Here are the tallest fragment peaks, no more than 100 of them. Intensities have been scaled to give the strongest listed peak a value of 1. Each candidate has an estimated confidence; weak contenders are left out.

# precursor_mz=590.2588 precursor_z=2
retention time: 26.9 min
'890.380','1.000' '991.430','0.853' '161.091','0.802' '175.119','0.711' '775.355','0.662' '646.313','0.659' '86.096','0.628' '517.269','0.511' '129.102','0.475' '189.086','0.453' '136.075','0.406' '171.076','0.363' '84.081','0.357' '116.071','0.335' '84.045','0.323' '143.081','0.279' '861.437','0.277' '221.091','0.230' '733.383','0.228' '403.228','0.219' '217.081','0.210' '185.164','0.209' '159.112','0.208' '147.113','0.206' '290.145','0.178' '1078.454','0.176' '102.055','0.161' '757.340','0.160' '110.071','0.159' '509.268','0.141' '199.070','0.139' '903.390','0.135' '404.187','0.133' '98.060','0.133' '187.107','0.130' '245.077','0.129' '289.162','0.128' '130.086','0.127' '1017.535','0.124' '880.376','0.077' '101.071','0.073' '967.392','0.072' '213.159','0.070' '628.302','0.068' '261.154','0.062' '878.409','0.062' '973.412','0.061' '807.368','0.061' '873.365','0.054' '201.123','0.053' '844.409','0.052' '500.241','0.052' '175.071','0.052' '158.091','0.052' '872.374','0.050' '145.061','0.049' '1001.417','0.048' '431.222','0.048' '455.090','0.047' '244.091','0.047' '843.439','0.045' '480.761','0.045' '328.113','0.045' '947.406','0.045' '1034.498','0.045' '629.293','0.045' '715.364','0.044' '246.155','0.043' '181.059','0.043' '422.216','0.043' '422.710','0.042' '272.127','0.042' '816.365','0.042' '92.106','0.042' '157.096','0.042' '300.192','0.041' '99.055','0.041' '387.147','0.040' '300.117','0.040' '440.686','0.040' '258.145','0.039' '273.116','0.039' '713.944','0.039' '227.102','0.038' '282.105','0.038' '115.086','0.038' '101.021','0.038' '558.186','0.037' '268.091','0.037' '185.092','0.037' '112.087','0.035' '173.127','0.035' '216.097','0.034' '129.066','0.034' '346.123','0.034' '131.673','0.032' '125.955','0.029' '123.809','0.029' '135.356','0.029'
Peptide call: TSTDEENLDR
Confidence in the match: 0.99
Competing matches: none found
Formula: C45H74N14O23; Mass error: -1.8 ppm; Explained intensity: 51%; Backbone bonds with an ion: 8 of 9; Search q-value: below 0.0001; Protein: Tropomyosin (MEDL_61074, A0A8S3V3P1); Residues: 101-110; Measured neutral mass: 1178.503 Da; Residues the ladder does not order: T3-D4
Fragment assignments:
84.045  imm(E-H2O)
86.096  imm(L/I)
102.055  imm(E)
112.087  imm(R-NH3)
158.091  y1-NH3
161.091  a2
171.076  b2-H2O
175.119  y1
189.086  b2
199.070  internal TD-H2O
216.097  internal EN-CO
217.081  internal TD
244.091  internal EN
245.077  internal DE
273.116  y2-NH3
290.145  y2
328.113  internal TDE-H2O
346.123  internal TDE
387.147  b4-H2O
403.228  y3
500.241  y4-NH3
517.269  y4
628.302  y5-H2O
646.313  y5
757.340  y6-H2O
775.355  y6
973.412  y8-H2O
991.430  y8
1078.454  y9

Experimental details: Origin (species): Mytilus edulis. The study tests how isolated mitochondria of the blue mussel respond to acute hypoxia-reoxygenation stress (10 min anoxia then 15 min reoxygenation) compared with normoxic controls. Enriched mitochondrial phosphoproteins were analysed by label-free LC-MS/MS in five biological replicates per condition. Sample conditions: material: digestive gland mitochondria; extract: phosphoprotein enrichment; treatment: normoxic control. Digestion protease: trypsin. Spectrometer: Q Exactive.